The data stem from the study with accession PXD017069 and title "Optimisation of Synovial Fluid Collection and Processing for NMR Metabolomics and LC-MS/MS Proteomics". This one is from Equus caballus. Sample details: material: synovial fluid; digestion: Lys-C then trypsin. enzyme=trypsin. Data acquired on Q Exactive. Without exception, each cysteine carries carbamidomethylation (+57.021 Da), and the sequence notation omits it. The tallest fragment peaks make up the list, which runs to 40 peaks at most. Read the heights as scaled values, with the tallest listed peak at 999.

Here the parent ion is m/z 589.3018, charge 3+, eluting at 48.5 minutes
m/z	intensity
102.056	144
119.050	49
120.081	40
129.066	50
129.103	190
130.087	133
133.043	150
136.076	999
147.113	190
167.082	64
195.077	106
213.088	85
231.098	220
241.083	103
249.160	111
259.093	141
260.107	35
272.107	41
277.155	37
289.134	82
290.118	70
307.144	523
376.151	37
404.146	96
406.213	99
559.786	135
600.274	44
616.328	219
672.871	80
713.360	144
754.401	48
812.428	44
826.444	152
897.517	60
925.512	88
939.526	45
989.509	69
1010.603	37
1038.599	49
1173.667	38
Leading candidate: EEYLIQRGEEIVCK
Probability: 99%
PTMs: only the fixed ones
Elemental formula: C76H124N20O26S
Monoisotopic mass: 1764.8716 Da
Precursor error: +6.8 ppm
Protein's organism: Equus caballus
Explained peaks:
102.056	144	a1
119.050	49	unassigned
120.081	40	unassigned
129.066	50	unassigned
129.103	190	y1-H2O
130.087	133	y1-NH3
133.043	150	imm(C(cam))
136.076	999	imm(Y)
147.113	190	y1
167.082	64	unassigned
195.077	106	unassigned
213.088	85	unassigned
231.098	220	a2
241.083	103	b2-H2O
249.160	111	int(YL-CO)
259.093	141	b2
260.107	35	int(VC)
272.107	41	unassigned
277.155	37	int(YL)
289.134	82	y2-H2O
290.118	70	y2-NH3
307.144	523	y2
376.151	37	unassigned
404.146	96	b3-H2O
406.213	99	y3
559.786	135	unassigned
600.274	44	unassigned
616.328	219	y10 2+
672.871	80	y11 2+
713.360	144	unassigned
754.401	48	y12 2+
812.428	44	unassigned
826.444	152	unassigned
897.517	60	unassigned
925.512	88	unassigned
939.526	45	unassigned
989.509	69	b8
1010.603	37	unassigned
1038.599	49	unassigned
1173.667	38	unassigned